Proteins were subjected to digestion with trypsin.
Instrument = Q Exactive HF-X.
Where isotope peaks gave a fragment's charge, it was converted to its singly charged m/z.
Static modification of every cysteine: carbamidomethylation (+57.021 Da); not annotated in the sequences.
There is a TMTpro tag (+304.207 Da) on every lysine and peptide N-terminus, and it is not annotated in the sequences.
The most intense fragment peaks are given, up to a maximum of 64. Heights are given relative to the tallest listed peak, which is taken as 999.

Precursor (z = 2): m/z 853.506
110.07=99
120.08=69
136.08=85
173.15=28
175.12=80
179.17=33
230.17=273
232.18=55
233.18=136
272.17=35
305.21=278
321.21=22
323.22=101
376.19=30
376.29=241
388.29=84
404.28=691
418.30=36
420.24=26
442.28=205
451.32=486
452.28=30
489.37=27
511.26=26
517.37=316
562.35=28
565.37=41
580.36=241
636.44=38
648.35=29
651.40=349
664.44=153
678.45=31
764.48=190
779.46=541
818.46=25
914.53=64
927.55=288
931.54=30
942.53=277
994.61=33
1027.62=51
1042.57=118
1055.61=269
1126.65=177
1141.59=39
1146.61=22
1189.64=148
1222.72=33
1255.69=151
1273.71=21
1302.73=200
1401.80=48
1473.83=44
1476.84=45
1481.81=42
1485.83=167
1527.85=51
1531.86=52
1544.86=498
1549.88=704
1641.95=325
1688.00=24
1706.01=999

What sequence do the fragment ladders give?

The 2+ precursor ion, m/z 853.506, has neutral mass 1704.997 Da.

y ladder, starting at 19.018 for water plus a proton, read from the C-terminus:
y1 451.32: +432.30 = K(+304.21)
y2 580.36: +129.04 = E
y3 651.40: +71.04 = A
y4 764.48: +113.08 = L/I
y5 927.55: +163.07 = Y
y6 1042.57: +115.02 = D
y7 1189.64: +147.07 = F
y8 1302.73: +113.09 = L/I
From the last y ion up to MH+: 403.27 = V with the terminal +304.21

b ladder (N-terminus first), start = proton (1.007):
b1 404.28: +403.27 = V with the terminal +304.21
b2 517.37: +113.09 = L/I
b3 664.44: +147.07 = F
b4 779.46: +115.02 = D
b5 942.53: +163.07 = Y
b6 1055.61: +113.08 = L/I
b7 1126.65: +71.04 = A
b8 1255.69: +129.04 = E
From the last b ion up to MH+ less water: 432.30 = K(+304.21)

The matched peptide is VLFDYLAEK, calculated mass 1704.995 Da. The steps do not tell L from I, so the letters chosen there are not shown by the ladders.

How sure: 99%
Assigned peaks:
mz,ion
120.08,immonium F
136.08,immonium Y
305.21,whole tag
376.19,int(LFD)
376.29,a1+
404.28,b1+
451.32,y1+
489.37,a2+
517.37,b2+
562.35,y2-H2O+
580.36,y2+
636.44,a3+
651.40,y3+
664.44,b3+
764.48,y4+
779.46,b4+
914.53,a5+
927.55,y5+
942.53,b5+
1027.62,a6+
1042.57,y6+
1055.61,b6+
1126.65,b7+
1189.64,y7+
1255.69,b8+
1302.73,y8+
1706.01,parent+